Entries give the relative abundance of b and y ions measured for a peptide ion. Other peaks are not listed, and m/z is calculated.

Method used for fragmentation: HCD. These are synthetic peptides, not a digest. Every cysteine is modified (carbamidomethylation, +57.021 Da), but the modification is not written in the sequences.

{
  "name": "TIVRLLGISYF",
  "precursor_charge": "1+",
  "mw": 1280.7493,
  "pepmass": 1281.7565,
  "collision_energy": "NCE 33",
  "peaks": {"215.139": [69, "b2+"], "314.207": [31, "b3+"], "470.309": [100, "b4+"], "583.393": [32, "b5+"], "696.477": [16, "b6+"], "753.498": [27, "b7+"], "953.614": [40, "b9+"], "1116.678": [31, "b10+"], "1180.709": [14, "y10+"]}
}

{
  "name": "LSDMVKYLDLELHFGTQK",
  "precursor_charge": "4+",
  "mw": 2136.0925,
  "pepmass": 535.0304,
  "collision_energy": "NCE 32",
  "peaks": {"147.113": [71, "y1+"], "201.123": [72, "b2+"], "275.171": [4, "y2+"], "316.150": [7, "b3+"], "359.188": [16, "y6++"], "415.730": [12, "y7++"], "433.241": [12, "y4+"], "480.251": [6, "y8++"], "531.287": [10, "y13+++"], "536.793": [21, "y9++"], "564.310": [6, "y14+++"], "580.309": [31, "y5+"], "594.306": [18, "y10++"], "607.990": [15, "y15+++"], "646.333": [38, "y16+++"], "650.848": [15, "y11++"], "674.354": [7, "b6+"], "675.343": [100, "y17+++"], "717.368": [27, "y6+"], "732.380": [28, "y12++"], "796.428": [34, "y13++"], "830.452": [13, "y7+"], "845.962": [7, "y14++"], "1187.605": [5, "y10+"]}
}

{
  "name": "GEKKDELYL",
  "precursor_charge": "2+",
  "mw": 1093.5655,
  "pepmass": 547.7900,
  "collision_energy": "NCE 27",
  "peaks": {"132.102": [19, "y1+"], "187.071": [14, "b2+"], "279.648": [1, "b5++"], "295.165": [55, "y2+"], "315.166": [1, "b3+"], "344.169": [1, "b6++"], "400.711": [10, "b7++"], "408.249": [1, "y3+"], "443.261": [4, "b4+"], "454.758": [20, "y7++"], "482.243": [100, "b8++"], "519.279": [3, "y8++"], "537.292": [1, "y4+"], "558.288": [6, "b5+"], "687.331": [9, "b6+"], "780.414": [7, "y6+"], "800.415": [47, "b7+"], "908.509": [6, "y7+"], "963.478": [19, "b8+"]}
}

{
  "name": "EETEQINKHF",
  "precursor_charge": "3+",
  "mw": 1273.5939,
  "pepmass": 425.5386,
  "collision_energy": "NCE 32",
  "peaks": {"166.086": [46, "y1+"], "259.092": [4, "b2+"], "303.145": [100, "y2+"], "329.687": [8, "y5++"], "393.716": [12, "y6++"], "431.240": [15, "y3+"], "458.238": [18, "y7++"], "508.762": [40, "y8++"], "545.283": [46, "y4+"], "658.367": [33, "y5+"], "786.426": [16, "y6+"], "915.468": [5, "y7+"]}
}

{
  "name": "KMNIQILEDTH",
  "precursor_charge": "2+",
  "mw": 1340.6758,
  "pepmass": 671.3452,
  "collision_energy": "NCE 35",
  "peaks": {"156.077": [100, "y1+"], "257.124": [43, "y2+"], "260.143": [6, "b2+"], "372.151": [15, "y3+"], "374.186": [7, "b3+"], "487.270": [7, "b4+"], "501.194": [15, "y4+"], "614.278": [24, "y5+"], "727.362": [14, "y6+"], "728.412": [8, "b6+"], "841.496": [4, "b7+"], "855.421": [7, "y7+"], "968.505": [6, "y8+"], "970.539": [3, "b8+"], "1082.548": [7, "y9+"], "1085.566": [8, "b9+"], "1186.614": [2, "b10+"], "1213.588": [5, "y10+"]}
}